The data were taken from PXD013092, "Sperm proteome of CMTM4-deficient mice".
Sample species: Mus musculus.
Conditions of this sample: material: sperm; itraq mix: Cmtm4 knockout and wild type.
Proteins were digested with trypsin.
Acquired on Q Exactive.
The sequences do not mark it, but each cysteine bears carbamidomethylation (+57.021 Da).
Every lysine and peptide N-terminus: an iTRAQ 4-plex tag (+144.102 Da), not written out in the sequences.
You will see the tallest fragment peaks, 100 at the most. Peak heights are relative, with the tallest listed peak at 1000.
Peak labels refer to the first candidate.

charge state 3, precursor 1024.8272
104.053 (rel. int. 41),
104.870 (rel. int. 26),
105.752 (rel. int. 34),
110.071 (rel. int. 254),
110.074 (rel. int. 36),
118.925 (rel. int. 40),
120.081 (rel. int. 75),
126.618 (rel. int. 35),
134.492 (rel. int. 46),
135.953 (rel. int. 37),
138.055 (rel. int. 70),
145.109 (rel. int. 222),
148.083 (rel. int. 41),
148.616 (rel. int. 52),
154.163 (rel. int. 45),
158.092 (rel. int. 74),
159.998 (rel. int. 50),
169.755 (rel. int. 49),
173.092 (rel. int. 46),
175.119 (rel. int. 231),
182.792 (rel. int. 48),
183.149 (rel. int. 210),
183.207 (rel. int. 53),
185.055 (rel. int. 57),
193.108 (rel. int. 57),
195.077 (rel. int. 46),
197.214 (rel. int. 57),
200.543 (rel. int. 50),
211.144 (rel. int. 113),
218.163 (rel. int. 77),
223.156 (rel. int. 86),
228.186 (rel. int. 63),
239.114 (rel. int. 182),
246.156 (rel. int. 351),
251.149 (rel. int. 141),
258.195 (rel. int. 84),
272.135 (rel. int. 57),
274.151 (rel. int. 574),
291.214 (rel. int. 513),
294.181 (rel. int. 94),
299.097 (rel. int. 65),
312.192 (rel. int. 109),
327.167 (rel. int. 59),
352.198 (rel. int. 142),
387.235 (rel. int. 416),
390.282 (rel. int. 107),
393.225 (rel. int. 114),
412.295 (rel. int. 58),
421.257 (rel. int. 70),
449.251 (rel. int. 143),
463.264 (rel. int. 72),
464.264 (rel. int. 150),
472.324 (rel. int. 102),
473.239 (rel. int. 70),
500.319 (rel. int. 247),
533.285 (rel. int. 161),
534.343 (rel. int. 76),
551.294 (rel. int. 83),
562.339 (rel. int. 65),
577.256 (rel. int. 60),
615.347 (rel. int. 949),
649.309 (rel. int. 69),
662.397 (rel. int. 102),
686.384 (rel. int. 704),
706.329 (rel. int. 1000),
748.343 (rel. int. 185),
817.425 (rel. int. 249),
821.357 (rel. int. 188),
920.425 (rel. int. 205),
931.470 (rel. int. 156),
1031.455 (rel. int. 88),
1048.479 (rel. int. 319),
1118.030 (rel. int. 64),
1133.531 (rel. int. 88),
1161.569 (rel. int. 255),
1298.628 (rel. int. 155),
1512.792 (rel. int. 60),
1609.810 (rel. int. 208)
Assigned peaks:
* 175.119 = y1 +R
* 649.309 = y6
* 706.329 = y7 +G
* 821.357 = y8 +D
* 920.425 = y9 +V
* 1048.479 = y10 +Q
* 1161.569 = y11 +L
* 1298.628 = y12 +H
* 1609.810 = y15 +PLT
* 274.151 = b1 +E
* 387.235 = b2 +I
* 500.319 = b3 +L
* 615.347 = b4 +D
* 686.384 = b5 +A
* 817.425 = b6 +M
* 931.470 = b7 +N
* 1133.531 = b9 +SD
* 158.092 = y1-NH3
* 272.135 = y2-NH3
* 1031.455 = y10-NH3
* 246.156 = a1
* 472.324 = a3
* 173.092 = internal TA
* 183.149 = internal IP-CO
* 211.144 = internal IP
* 223.156 = internal HL-CO
* 239.114 = internal TH
* 251.149 = internal HL
* 294.181 = internal PLT-H2O
* 312.192 = internal PLT
* 352.198 = internal LTH
* 449.251 = internal PLTH
* 562.339 = internal PLTHL
* 104.053 = Imm-M
* 110.071 = Imm-H
* 145.109 = intact tag
Sequence: EILDAMNSDCGIPLTHLQVDGGMTANR (99%)
Formula: C124[13C]3H210N37[15N]O44S3 | Matched intensity: 72% | Backbone bonds with an ion: 17 of 26 | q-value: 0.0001 | Protein: glycerol kinase (Gykl1, Q8C635) | Protein positions: 406-432 | Organism: Mus musculus | Neutral mass: 3071.460 Da | Order not fixed by the main ion series: S8-D9, C10-I12, P13-T15, G22-N26